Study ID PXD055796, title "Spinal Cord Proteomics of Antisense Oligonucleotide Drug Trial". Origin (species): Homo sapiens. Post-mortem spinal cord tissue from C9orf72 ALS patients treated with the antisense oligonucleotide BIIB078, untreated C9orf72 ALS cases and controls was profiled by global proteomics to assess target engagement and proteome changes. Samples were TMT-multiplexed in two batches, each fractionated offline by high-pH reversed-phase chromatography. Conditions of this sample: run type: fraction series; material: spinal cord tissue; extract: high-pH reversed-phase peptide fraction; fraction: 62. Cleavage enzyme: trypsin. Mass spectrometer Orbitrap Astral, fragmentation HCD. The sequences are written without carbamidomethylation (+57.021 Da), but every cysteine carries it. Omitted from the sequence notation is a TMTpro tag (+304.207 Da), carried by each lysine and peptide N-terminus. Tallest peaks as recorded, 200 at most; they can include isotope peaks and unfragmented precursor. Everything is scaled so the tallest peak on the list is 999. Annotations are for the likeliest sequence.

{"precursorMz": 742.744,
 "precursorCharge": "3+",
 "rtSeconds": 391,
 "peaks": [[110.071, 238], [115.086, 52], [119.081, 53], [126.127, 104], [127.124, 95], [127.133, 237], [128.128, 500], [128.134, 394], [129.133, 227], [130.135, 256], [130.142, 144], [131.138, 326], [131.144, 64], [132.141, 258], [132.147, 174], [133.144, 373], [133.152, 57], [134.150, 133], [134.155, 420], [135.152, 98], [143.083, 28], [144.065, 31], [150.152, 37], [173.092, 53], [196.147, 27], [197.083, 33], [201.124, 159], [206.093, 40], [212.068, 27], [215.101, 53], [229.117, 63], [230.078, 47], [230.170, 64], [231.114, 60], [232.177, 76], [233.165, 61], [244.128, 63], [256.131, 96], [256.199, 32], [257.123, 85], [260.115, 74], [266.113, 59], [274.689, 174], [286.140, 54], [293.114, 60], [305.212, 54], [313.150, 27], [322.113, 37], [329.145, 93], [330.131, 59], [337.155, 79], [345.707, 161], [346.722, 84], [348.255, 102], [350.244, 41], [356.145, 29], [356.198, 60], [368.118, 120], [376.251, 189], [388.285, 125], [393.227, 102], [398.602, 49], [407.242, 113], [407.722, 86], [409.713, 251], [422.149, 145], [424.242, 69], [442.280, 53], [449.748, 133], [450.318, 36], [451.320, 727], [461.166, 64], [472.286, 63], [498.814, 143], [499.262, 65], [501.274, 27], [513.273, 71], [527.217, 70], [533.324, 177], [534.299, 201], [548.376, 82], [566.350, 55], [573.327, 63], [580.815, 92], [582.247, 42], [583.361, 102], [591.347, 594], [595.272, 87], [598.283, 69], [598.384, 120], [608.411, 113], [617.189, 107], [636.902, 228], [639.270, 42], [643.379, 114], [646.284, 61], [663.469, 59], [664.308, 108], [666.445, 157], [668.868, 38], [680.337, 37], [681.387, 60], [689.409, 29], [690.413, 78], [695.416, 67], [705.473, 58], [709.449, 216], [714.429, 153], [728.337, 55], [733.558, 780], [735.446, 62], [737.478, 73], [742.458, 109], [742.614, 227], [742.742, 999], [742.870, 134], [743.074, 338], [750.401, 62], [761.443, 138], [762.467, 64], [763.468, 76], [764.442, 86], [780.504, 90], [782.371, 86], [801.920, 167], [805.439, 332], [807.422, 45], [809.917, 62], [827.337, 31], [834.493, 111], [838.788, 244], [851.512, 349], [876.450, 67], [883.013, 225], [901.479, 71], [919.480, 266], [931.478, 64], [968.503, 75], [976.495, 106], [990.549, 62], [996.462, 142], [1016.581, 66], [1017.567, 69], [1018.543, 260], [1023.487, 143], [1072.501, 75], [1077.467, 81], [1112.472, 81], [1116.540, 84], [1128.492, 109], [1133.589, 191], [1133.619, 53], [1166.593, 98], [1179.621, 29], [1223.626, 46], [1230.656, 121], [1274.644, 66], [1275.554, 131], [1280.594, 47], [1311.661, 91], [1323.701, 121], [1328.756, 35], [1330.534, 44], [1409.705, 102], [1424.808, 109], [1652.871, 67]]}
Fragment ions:
451.320	y1 +K
608.411	y2 +R(+0.98)
709.449	y3 +T
780.504	y4 +A
851.512	y5 +A
376.251	b1 +A
591.347	b4 +GTG
690.413	b5 +V
805.439	b6 +D
919.480	b7 +N
1018.543	b8 +V
1133.589	b9 +D
346.722	y3-NH3^2
762.467	y4-H2O
763.468	y4-NH3
834.493	y5-NH3
573.327	b4-H2O
901.479	b7-H2O
1116.540	b9-NH3
348.255	a1
990.549	a8
742.742	precursor^3
244.128	internal AAT
329.145	internal VDN
305.212	intact tag
126.127	tag reporter
127.124	tag reporter
127.133	tag reporter
128.128	tag reporter
128.134	tag reporter
129.133	tag reporter
130.135	tag reporter
130.142	tag reporter
131.138	tag reporter
131.144	tag reporter
132.141	tag reporter
132.147	tag reporter
133.144	tag reporter
133.152	tag reporter
134.150	tag reporter
134.155	tag reporter
135.152	tag reporter
743.074	precursor^3+i
Sequence: AGTGVDNVDLEAATR(+0.98)K (confidence 90%)
Theoretical neutral mass: 2225.2149 Da; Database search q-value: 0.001; Source protein: D-3-phosphoglycerate dehydrogenase (PHGDH, O43175); Taxon: Homo sapiens; Neutral mass: 2225.210 Da; Order not fixed by the main ion series: G2-G4, L10-E11